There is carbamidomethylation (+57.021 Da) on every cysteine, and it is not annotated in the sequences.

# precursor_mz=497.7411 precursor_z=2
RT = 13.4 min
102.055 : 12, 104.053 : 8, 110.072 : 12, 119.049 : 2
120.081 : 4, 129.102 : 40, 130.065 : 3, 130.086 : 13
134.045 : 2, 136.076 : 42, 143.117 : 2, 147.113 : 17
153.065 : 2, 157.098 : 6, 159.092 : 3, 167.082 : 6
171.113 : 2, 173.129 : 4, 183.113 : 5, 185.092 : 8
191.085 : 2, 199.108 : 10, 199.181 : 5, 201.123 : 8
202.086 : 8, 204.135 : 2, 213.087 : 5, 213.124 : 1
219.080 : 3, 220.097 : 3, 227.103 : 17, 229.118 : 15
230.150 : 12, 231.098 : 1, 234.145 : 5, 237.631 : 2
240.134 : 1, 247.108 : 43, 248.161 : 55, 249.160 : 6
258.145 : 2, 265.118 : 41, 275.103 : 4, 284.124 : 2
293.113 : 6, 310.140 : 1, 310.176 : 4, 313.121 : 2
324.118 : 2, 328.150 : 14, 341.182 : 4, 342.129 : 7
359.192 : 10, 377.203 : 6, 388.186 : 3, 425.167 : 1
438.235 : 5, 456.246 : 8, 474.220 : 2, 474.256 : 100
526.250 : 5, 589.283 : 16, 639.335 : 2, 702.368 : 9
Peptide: EYIDPETK (prob. 99%)
Monoisotopic mass: 993.4655 Da; Precursor error: +2.2 ppm; Explained intensity: 73%; Cleavages seen: 6 of 7; Precursor neutral mass: 993.468 Da; Order not fixed by the main ion series: E1-Y2
Annotation:
474.256 → y(4)
248.161 → y(2)
136.076 → imm Y
265.118 → a(2)
129.102 → y(1)-H2O
147.113 → y(1)
227.103 → PE internal
589.283 → y(5)
229.118 → y(4)-NH3^2
328.150 → PET internal
130.086 → y(1)-NH3
102.055 → a(1)
230.150 → y(2)-H2O
359.192 → y(3)-H2O
199.108 → PE-CO internal
702.368 → y(6)
185.092 → DP-CO internal
456.246 → y(4)-H2O
342.129 → DPE internal
377.203 → y(3)
293.113 → b(2)
213.087 → DP internal
275.103 → b(2)-H2O
388.186 → b(3)-H2O
324.118 → DPE-H2O internal
237.631 → y(4)^2
231.098 → ET internal
310.140 → PET-H2O internal

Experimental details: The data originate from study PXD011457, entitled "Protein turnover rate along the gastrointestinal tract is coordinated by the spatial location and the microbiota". The sample analysed here came from Mus musculus. The sample: fraction: SAX fraction pH 3. The peptides result from digestion with trypsin. Which fragmentation method? HCD.